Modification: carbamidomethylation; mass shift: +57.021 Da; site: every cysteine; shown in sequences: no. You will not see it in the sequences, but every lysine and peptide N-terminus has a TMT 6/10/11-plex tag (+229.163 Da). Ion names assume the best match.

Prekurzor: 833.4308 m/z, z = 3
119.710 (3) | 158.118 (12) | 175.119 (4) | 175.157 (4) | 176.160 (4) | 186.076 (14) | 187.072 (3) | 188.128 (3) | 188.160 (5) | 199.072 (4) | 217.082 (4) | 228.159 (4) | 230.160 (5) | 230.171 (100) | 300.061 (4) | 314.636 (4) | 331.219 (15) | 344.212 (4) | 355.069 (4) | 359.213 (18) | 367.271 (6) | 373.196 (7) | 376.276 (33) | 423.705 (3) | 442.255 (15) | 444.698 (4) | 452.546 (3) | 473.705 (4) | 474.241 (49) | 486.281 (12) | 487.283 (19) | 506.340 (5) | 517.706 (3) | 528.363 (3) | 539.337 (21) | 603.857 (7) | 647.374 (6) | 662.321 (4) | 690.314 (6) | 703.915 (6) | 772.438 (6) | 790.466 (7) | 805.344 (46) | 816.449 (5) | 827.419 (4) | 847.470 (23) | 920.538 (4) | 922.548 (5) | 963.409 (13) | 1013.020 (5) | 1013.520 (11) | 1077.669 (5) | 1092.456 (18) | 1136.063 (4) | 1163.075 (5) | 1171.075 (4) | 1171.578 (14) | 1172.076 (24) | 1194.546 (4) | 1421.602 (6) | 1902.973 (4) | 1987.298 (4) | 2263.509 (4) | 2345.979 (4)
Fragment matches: y1 (376.276), y2^2 (367.271), y5 (1077.669), y5^2 (539.337), y6^2 (603.857), y7^2 (647.374), y8^2 (703.915), y11^2 (847.470), y14^2 (1013.020), b1 (359.213), b2 (474.241), b4 (690.314), b5 (805.344), b7 (963.409), b8 (1092.456), b11 (1421.602), a1 (331.219), a4 (662.321), precursor-H2O^3 (827.419), internal GE (187.072), internal SE-H2O (199.072), internal SE (217.082), cleaved tag (230.171)
Peptide matches:
1. EDSEDTGELSESQEKK: 99%
Mods: only the fixed ones
Elemental formula: C95[13C]12H175N22[15N]3O42
Monoisotopic mass: 2497.2640 Da
Matched intensity: 61%
Cleavages seen: 11 of 15
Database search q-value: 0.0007
Protein match: SH3 domain-binding glutamic acid-rich protein (Sh3bgr, Q9WUZ7)
Position in protein: 144-159
Observed mass: 2497.271 Da

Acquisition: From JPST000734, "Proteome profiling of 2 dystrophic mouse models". Organism: Mus musculus. The peptides result from digestion with trypsin. Setup: Q Exactive, HCD.